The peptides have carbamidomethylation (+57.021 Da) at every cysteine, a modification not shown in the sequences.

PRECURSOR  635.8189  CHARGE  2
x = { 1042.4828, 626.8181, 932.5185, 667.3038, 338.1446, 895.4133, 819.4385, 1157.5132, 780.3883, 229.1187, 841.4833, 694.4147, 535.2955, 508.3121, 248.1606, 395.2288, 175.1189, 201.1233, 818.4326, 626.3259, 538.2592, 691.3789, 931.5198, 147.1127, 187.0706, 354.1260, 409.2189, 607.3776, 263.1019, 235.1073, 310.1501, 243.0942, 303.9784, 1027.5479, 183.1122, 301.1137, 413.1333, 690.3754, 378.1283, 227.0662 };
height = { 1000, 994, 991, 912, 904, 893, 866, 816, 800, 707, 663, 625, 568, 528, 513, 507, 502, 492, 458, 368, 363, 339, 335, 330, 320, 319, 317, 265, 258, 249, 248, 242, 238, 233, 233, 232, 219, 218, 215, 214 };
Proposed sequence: QDGQ(+0.98)FSVLFTK
Assignment confidence: 98%
Modified residues: deamidation on Q4
Bond coverage: 9 of 10
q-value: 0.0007
Source protein: Alpha-2-HS-glycoprotein (AHSG, P12763)
Position in protein: 121-131
Precursor neutral mass: 1269.623 Da
Peak assignments: 147.1127: y1, 248.1606: y2, 395.2288: y3, 508.3121: y4, 607.3776: y5, 694.4147: y6, 841.4833: y7, 1027.5479: y9, 301.1137: b3, 227.0662: b2-NH3, 413.1333: b4-NH3, 626.8181: parent-H2O²⁺

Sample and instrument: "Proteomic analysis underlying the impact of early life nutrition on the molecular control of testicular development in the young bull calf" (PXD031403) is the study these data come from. organism=Bos taurus. Sample conditions: material: testes parenchyma. The proteins had been digested by trypsin. Spectra were acquired by HCD fragmentation; the instrument was Q Exactive.